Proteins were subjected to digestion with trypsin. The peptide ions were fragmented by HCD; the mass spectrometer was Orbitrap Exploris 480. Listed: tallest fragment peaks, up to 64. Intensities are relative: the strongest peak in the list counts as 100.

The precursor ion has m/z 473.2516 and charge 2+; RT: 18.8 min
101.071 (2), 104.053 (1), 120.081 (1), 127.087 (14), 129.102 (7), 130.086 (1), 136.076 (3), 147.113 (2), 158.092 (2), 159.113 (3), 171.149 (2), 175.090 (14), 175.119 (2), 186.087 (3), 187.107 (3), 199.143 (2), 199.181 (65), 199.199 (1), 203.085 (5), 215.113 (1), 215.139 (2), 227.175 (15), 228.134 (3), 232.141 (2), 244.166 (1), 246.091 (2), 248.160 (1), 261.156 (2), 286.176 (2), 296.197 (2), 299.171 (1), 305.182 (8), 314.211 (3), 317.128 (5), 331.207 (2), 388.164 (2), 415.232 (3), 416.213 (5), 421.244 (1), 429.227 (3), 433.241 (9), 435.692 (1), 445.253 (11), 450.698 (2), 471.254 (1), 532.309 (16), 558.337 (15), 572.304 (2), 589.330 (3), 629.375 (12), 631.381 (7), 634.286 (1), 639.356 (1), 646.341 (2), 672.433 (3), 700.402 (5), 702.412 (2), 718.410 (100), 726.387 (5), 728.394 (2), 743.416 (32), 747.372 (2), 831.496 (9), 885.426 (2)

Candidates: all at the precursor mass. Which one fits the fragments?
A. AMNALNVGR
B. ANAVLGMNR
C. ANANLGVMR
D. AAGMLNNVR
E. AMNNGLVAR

The answer is AMNALNVGR, option A. Count of matched b and y ions: 10 for A, 2 for B, 2 for C, 1 for D and 5 for E.

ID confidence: confident
Peaks accounted for:
175.119: y1+
232.141: y2+
331.207: y3+
445.253: y4+
558.337: y5+
629.375: y6+
743.416: y7+
203.085: b2+
317.128: b3+
388.164: b4+
158.092: y1-NH3+
215.113: y2-NH3+
726.387: y7-NH3+
175.090: a2+
299.171: internal NAL
104.053: imm M